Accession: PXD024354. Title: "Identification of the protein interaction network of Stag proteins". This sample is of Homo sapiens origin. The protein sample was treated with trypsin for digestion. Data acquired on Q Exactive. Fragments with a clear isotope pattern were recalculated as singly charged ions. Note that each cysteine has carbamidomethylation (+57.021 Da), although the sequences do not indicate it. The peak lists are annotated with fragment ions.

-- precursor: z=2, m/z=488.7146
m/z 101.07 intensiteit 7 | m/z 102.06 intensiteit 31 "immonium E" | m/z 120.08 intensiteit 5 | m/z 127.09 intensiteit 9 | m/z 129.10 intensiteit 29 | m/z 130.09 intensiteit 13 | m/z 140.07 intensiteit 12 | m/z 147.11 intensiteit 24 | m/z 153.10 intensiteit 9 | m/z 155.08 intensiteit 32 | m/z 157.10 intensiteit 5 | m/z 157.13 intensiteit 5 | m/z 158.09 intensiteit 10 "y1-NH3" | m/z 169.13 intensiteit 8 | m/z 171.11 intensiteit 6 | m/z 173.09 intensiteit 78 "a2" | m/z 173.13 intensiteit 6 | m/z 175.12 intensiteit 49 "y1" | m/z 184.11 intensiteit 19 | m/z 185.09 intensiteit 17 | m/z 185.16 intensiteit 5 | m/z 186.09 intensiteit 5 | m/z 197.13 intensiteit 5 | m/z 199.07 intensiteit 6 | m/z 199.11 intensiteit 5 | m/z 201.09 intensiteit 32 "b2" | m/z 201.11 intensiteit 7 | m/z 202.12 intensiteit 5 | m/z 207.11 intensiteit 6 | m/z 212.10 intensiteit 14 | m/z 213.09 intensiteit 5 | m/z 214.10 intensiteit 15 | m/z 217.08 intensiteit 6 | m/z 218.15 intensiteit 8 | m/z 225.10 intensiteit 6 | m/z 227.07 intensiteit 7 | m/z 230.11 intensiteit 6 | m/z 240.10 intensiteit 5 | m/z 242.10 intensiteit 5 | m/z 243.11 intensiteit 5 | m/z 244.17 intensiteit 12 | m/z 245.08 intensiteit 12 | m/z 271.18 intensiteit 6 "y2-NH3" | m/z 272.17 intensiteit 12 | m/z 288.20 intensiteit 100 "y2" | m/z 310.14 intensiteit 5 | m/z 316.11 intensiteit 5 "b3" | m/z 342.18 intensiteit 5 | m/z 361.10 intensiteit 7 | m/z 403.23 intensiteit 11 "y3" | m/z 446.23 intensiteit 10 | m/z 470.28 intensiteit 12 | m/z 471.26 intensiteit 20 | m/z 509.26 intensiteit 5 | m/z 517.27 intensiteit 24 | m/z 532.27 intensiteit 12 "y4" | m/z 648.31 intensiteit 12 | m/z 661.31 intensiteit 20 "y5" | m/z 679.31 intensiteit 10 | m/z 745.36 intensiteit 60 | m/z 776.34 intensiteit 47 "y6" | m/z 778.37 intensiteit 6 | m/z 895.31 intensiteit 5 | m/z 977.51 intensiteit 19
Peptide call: AEDEEDIR
Confidence: confident
Modifications: none; Calculated monoisotopic mass: 975.4145 Da; Intensity explained: 41%; Bond coverage: 6 of 7; Organism: Homo sapiens; Precursor neutral mass: 975.415 Da; Order taken from the database: A1-E2